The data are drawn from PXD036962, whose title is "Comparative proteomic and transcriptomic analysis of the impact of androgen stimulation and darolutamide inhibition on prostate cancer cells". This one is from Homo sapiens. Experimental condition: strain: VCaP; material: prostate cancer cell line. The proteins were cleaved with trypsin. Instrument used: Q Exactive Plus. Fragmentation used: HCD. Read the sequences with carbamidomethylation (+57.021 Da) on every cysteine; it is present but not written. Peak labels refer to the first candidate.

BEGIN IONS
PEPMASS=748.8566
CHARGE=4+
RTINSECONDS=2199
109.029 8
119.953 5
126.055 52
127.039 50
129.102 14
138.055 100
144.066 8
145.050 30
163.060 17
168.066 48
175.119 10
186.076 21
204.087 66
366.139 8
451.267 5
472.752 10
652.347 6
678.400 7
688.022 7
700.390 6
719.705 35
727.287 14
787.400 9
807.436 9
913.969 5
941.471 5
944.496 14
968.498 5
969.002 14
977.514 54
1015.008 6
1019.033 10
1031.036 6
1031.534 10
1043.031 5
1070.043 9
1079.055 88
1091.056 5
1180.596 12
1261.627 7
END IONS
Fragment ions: y1 +R at 175.119; y3 +YI at 451.267; y5 +QV at 678.400; y6 +E at 807.436; y7 +H at 944.496; y7²⁺ at 472.752; HexNAc fragment at 138.055; HexNAc fragment at 144.066; HexNAc-2H2O at 168.066; HexNAc-H2O at 186.076; HexNAc at 204.087; HexHexNAc at 366.139; Y1³⁺ at 719.705; Y2³⁺ at 787.400; Y0²⁺ at 977.514; Y1²⁺ at 1079.055; Y2²⁺ at 1180.596; Y3²⁺ at 1261.627
Possible sequences: {"KFLN(+1038.38)ESYKHEQVYIR": "very likely"}
Mods: an N-glycan of composition HexNAc2Hex3Fuc1 on N4
Monoisotopic mass: 2991.3860 Da
Explained intensity: 64%
Backbone bonds with an ion: 5 of 14
Protein match: Prostatic acid phosphatase (ACP3, P15309)
Position in protein: 91-105
Protein's organism: Homo sapiens
Order not shown by the fragments: K1-K8, Q11-V12, Y13-I14